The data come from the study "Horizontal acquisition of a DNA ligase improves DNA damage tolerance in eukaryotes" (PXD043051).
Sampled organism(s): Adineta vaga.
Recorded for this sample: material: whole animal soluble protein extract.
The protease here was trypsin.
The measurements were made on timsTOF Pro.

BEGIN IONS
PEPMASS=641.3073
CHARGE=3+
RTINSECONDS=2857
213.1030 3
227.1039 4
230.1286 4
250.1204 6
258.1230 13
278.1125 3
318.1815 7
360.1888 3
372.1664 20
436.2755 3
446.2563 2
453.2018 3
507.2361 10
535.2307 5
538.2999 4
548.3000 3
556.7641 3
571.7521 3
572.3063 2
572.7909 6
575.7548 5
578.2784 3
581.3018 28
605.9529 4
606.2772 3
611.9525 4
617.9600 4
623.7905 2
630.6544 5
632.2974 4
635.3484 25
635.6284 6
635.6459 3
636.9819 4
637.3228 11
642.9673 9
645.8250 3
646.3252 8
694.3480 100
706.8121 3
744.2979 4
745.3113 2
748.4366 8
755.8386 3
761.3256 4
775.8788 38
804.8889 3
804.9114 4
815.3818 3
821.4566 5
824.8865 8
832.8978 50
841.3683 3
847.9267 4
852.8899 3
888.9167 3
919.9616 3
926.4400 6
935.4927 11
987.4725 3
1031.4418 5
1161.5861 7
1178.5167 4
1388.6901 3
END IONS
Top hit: AWNYPEPENKEEFIR, 0.99
PTMs: none
Molecular formula: C88H124N22O27
Monoisotopic mass: 1920.9006 Da
Mass error: -0.3 ppm
Share of listed intensity explained: 63%
Bond coverage: 7 of 14
From protein: Malic enzyme (EDS130_LOCUS8638, A0A813XLK7)
Position in protein: 565-579
Stretches of unproven order: A1-W2, P7-E8, K10-R15
Identified fragments:
227.1039 → int(PE)
230.1286 → a2
250.1204 → int(NY-CO)
258.1230 → b2
278.1125 → int(NY)
372.1664 → b3
453.2018 → int(PEPE)
507.2361 → a4
535.2307 → b4
572.7909 → y9-NH3^2+
581.3018 → y9^2+
606.2772 → b10-H2O^2+
635.6284 → parent-NH3^3+
645.8250 → y10^2+
694.3480 → y11^2+
744.2979 → b6-NH3
761.3256 → b6
775.8788 → y12^2+
821.4566 → y6
832.8978 → y13^2+
935.4927 → y7
1161.5861 → y9